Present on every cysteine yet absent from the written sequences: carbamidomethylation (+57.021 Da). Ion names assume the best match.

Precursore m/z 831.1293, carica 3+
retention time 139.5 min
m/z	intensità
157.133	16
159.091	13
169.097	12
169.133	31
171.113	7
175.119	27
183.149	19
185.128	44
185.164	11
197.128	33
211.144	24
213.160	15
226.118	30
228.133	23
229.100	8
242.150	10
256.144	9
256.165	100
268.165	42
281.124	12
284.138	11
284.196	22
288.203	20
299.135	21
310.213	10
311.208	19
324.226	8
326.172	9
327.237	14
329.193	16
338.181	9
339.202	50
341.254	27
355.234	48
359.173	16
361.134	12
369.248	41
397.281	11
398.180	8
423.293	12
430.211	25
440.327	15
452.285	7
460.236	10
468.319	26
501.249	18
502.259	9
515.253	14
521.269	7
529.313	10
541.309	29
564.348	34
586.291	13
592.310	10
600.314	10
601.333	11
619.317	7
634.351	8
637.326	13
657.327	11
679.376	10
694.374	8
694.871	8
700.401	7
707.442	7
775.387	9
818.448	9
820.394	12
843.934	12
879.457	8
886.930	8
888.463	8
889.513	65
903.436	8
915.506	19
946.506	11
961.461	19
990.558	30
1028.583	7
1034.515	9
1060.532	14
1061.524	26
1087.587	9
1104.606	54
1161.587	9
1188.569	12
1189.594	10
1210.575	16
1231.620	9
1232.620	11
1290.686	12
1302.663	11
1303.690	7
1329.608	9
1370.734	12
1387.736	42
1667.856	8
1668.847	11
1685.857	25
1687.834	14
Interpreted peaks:
256.17 b3
889.51 y7
1104.61 y9
339.20 internal-PVAA
355.23 internal-AALV
185.13 b2
268.17 internal-PVA
1387.74 y11
369.25 b4
564.35 y4
990.56 y8
341.25 a4
175.12 y1
468.32 b5
1685.86 y14
284.20 internal-ALV
299.14 internal-PSN
157.13 a2
637.33 y10-NH3++
159.09 immonium W
281.12 internal-PSN-H2O
1370.73 b14-NH3
1290.69 y10
1668.85 y14-NH3
679.38 y5
242.15 internal-VAA
310.21 internal-LVP
326.17 internal-PLD
1087.59 y9-NH3
338.18 y2
694.87 y11++ isotope
398.18 internal-NPW
694.37 y11++
1667.86 y14-H2O
First choice: LAALVPVAAPSNPWNTPLDLLYR, probability 99%
Chemical formula: C117H183N29O31
Calculated monoisotopic mass: 2490.3635 Da
Mass error: +1.0 ppm
Intensity explained: 50%
Backbone bonds with an ion: 14 of 22
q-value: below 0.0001
Protein's organism: Ruegeria pomeroyi
Stretches of unproven order: L1-A2, P6-A9, P10-N12, P17-L18

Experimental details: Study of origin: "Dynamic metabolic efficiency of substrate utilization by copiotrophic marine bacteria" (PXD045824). The study covers Alteromonas macleodii and Ruegeria pomeroyi DSS-3. Experimental condition: strain: DSS-3; material: cells; medium: glucose + acetate. The sample was digested using trypsin. The spectra were recorded on Orbitrap Fusion.